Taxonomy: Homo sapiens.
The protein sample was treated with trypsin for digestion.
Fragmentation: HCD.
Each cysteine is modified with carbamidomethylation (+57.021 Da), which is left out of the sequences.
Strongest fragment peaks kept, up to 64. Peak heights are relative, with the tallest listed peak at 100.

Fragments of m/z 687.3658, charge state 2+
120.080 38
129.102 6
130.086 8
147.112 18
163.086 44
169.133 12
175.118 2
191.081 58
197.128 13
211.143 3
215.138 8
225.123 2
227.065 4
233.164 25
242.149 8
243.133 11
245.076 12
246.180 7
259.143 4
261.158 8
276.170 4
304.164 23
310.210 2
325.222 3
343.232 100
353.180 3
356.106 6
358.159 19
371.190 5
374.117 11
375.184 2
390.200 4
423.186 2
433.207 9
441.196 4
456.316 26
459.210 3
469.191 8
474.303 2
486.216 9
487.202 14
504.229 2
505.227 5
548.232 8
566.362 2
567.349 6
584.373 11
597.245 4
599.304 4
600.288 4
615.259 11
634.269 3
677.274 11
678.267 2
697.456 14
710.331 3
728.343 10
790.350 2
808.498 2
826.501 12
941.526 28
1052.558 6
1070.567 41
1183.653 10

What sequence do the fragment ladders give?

The precursor sits at m/z 687.3658 with charge 2+, so the neutral mass is 1372.717 Da.

y ladder, starting at 19.018 for water plus a proton, read from the C-terminus:
y1 147.112: +128.094 = K
y2 246.180: +99.068 = V
y3 343.232: +97.052 = P
y4 456.316: +113.084 = L/I
y5 584.373: +128.057 = Q
y6 697.456: +113.083 = L/I
y7 826.501: +129.045 = E
y8 941.526: +115.025 = D
y9 1070.567: +129.041 = E
y10 1183.653: +113.086 = L/I
From the last y ion to the intact peptide (MH+): 190.07 = F with the terminal +43.01

Start at 1.007 (a proton) and follow the b series from the N-terminus:
b1 191.081: +190.074 = F with the terminal +43.01
b2 304.164: +113.083 = L/I
b3 433.207: +129.043 = E
b4 548.232: +115.025 = D
b5 677.274: +129.042 = E

It matches [Carbamyl]-FIEDELQIPVK, which is 1372.724 Da by calculation. These steps cannot tell L from I.

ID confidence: 99%
Identified fragments: y1 +K at 147.112, y2 +V at 246.180, y3 +P at 343.232, y4 +I at 456.316, y5 +Q at 584.373, y6 +L at 697.456, y7 +E at 826.501, y8 +D at 941.526, y9 +E at 1070.567, y10 +I at 1183.653, b1 +[Carbamyl]-F at 191.081, b2 +I at 304.164, b3 +E at 433.207, b4 +D at 548.232, b5 +E at 677.274, y1-H2O at 129.102, y1-NH3 at 130.086, y3-H2O at 325.222, y5-NH3 at 567.349, y9-H2O at 1052.558, a1 at 163.086, a2 at 276.170, int PV-CO at 169.133, int PV at 197.128, int IP at 211.143, int IE-CO at 215.138, int IE-H2O at 225.123, int ED-H2O at 227.065, int LQ at 242.149, int IE at 243.133, int ED at 245.076, int IPV at 310.210, int ELQ-H2O at 353.180, int EDE-H2O at 356.106, int IED at 358.159, int ELQ at 371.190, int EDE at 374.117, int DELQ at 486.216, int IEDE at 487.202, Imm-F at 120.080